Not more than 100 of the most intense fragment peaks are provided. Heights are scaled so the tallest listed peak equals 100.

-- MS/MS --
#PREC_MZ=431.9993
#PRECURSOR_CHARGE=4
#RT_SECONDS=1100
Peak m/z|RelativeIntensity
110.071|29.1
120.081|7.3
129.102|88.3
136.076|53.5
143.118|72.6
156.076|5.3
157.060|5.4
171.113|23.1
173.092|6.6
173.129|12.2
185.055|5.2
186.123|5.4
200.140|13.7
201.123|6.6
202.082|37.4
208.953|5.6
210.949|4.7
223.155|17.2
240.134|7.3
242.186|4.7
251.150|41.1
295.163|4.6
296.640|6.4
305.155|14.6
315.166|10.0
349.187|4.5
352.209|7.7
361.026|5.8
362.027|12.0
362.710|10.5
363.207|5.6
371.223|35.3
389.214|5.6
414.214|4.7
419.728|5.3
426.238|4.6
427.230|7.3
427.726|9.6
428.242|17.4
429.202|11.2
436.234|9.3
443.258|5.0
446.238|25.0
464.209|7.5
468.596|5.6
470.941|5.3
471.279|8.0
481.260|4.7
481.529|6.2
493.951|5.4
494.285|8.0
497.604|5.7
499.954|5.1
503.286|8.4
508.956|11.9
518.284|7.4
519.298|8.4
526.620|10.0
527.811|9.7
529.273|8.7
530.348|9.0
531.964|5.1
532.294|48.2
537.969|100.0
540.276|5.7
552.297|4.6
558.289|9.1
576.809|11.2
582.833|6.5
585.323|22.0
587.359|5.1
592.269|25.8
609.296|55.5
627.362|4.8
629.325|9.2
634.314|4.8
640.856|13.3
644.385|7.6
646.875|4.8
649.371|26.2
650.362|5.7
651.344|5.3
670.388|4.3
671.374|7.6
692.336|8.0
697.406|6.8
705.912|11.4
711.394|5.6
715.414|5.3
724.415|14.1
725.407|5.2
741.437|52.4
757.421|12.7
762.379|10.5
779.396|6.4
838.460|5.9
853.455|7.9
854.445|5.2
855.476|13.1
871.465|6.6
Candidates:
1) ISNLKDAKNPNLRKN | 0.99
Elemental formula: C73H129N25O23 | Theoretical neutral mass: 1723.9693 Da | Precursor mass error: -0.7 ppm | Intensity explained: 34% | Bonds covered: 9 of 14 | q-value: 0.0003 | Protein match: Transcription elongation factor A protein 1 (TCEA1, P23193) | Position in protein: 195-209 | Protein's organism: Homo sapiens | Order not fixed by the main ion series: A7-K8, N11-N15
Fragment annotation:
* 644.39 = y5
* 741.44 = y6 +P
* 371.22 = y6²⁺
* 855.48 = y7 +N
* 527.81 = y9²⁺ +AK
* 352.21 = y9³⁺
* 585.32 = y10²⁺ +D
* 649.37 = y11²⁺ +K
* 705.91 = y12²⁺ +L
* 470.94 = y12³⁺
* 508.96 = y13³⁺ +N
* 537.97 = y14³⁺ +S
* 201.12 = b2 +IS
* 315.17 = b3 +N
* 671.37 = b6 +LKD
* 627.36 = y5-NH3
* 724.42 = y6-NH3
* 838.46 = y7-NH3
* 419.73 = y7-NH3²⁺
* 519.30 = y9-NH3²⁺
* 576.81 = y10-NH3²⁺
* 640.86 = y11-NH3²⁺
* 697.41 = y12-NH3²⁺
* 532.29 = b10-H2O²⁺
* 173.13 = a2
* 443.26 = internal SNLK
* 471.28 = y12³⁺ isotope

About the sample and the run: Organisms in this study: Escherichia coli and Homo sapiens. A549 cells infected with Salmonella enterica; MAPP proteasome-peptide isolation, proteasome pull-down and whole-cell extract; trypsin digestion for shotgun; label-free LC-MS/MS on Orbitrap Exploris 480. The sample: strain: A549; material: cells. No protease was added before measurement. Instrument: Orbitrap Exploris 480; fragmentation: HCD.